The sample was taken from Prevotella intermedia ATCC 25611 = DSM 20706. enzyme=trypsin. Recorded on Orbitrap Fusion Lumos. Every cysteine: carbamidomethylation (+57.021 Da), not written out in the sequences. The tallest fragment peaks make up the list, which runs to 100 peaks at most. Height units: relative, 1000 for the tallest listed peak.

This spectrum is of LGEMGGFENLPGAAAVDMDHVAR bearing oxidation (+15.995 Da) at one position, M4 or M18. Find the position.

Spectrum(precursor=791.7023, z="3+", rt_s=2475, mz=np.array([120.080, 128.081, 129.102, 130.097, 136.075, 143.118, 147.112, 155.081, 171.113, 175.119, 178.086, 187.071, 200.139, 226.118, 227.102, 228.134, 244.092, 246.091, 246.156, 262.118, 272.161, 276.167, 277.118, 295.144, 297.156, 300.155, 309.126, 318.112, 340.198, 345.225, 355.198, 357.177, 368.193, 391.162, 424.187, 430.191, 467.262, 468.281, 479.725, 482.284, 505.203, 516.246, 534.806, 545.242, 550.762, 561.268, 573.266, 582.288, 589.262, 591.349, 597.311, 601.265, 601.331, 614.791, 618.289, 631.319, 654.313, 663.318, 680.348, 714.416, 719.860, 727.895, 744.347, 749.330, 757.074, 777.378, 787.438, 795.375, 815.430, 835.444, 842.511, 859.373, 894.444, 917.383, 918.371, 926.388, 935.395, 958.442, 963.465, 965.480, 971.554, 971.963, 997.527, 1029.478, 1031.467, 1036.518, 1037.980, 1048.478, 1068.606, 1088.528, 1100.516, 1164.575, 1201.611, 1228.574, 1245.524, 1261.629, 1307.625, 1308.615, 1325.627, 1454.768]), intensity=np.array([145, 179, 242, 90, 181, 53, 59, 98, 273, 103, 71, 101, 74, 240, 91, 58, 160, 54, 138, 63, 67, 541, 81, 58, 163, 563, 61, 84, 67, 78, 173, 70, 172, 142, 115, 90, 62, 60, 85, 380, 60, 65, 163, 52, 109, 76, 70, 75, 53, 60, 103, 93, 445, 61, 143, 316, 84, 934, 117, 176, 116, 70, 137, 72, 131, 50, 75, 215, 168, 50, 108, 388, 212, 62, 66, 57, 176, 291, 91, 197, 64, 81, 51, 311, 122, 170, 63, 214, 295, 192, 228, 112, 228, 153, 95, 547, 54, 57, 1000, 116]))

Putting the modification on M18 matches y13^2 at 663.318, y7 at 859.373 and y13 at 1325.627; putting it on M4 does not. M18 is the site: LGEMGGFENLPGAAAVDM[Oxidation]DHVAR.

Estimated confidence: firm, 99%
Fragment assignments:
1325.627 → y13
663.318 → y13^2
300.155 → b3
1261.629 → y13-CH4SO
859.373 → y7
482.284 → y4
631.319 → y13-CH4SO^2
1029.478 → y9
958.442 → y8
171.113 → b2
226.118 → int(PGA)
1100.516 → y10
795.375 → y7-CH4SO
1048.478 → b10
894.444 → y8-CH4SO
965.480 → y9-CH4SO
935.395 → b9
368.193 → int(PGAAA)
1036.518 → y10-CH4SO
297.156 → int(PGAA)
244.092 → int(EN)
1228.574 → y12
120.080 → immonium F
391.162 → int(FEN)
246.156 → y2
744.347 → y6
680.348 → y6-CH4SO
719.860 → y14^2
1164.575 → y12-CH4SO
550.762 → y10^2
175.119 → y1
597.311 → y5
187.071 → int(GE)
155.081 → int(PG)
430.191 → y7^2
479.725 → y8^2
318.112 → int(GEM)
654.313 → y13-H2O^2
971.963 → y19^2
277.118 → int(FE)
345.225 → y3
200.139 → int(NL-CO)
357.177 → int(ENL)
272.161 → a3
918.371 → b9-NH3
262.118 → int(GGF)
467.262 → int(PGAAAV)
917.383 → b9-H2O
614.791 → y12^2
228.134 → int(NL)
246.091 → int(MGG)
1307.625 → y13-H2O
143.118 → a2
545.242 → b6